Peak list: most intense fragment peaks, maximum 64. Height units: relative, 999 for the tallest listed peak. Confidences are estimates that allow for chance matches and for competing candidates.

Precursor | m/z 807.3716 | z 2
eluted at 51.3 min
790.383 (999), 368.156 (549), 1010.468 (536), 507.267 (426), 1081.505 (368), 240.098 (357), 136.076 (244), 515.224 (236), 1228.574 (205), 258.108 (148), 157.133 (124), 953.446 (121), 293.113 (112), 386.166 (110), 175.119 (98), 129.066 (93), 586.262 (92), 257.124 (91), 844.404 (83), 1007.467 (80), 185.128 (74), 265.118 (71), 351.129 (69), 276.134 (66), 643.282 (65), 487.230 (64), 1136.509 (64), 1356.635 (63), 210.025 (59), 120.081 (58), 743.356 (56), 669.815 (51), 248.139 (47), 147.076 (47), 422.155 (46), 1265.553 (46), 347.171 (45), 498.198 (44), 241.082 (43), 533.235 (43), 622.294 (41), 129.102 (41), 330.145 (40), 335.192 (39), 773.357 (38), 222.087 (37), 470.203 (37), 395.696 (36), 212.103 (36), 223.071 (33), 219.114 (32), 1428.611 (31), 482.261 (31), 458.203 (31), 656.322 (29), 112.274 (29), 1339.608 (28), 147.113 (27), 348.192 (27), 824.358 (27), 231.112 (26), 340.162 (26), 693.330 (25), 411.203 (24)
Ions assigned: 175.119 -> y1+ +R | 507.267 -> y4+ +GFQ | 622.294 -> y5+ +D | 693.330 -> y6+ +A | 790.383 -> y7+ +P | 395.696 -> y7++ | 953.446 -> y8+ +Y | 1010.468 -> y9+ +G | 1081.505 -> y10+ +A | 1228.574 -> y11+ +F | 1356.635 -> y12+ +Q | 258.108 -> b2+ +EQ | 386.166 -> b3+ +Q | 533.235 -> b4+ +F | 824.358 -> b7+ +AGY | 773.357 -> y7-NH3+ | 1339.608 -> y12-NH3+ | 669.815 -> y12-H2O++ | 240.098 -> b2-H2O+ | 241.082 -> b2-NH3+ | 368.156 -> b3-H2O+ | 515.224 -> b4-H2O+ | 586.262 -> b5-H2O+ | 643.282 -> b6-H2O+ | 129.066 -> AG internal | 219.114 -> FA internal | 248.139 -> QF-CO internal | 257.124 -> QQ internal | 276.134 -> QF internal | 347.171 -> QFA internal | 120.081 -> imm. F | 136.076 -> imm. Y
Best hit: EQQFAGYPADGFQR
How sure: very strong, 99%
Mods: none
Chemical formula: C72H100N20O23
Calculated mass: 1612.7270 Da
Precursor error: +1.0 ppm
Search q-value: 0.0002
From protein: THIF-type NAD/FAD binding fold domain-containing protein (PLOB_00035048, A0ABN8P2C7)
Location: 851-864
Organism: Porites lobata
Observed mass: 1612.729 Da

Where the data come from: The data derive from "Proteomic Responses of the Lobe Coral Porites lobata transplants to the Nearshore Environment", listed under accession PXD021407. Taxonomy: Porites lobata. Recorded for this sample: material: coral fragment; extract: host S9 post-mitochondrial protein fraction, tryptic digest. Proteolysis: trypsin. Acquisition details: instrument Q Exactive, fragmentation HCD.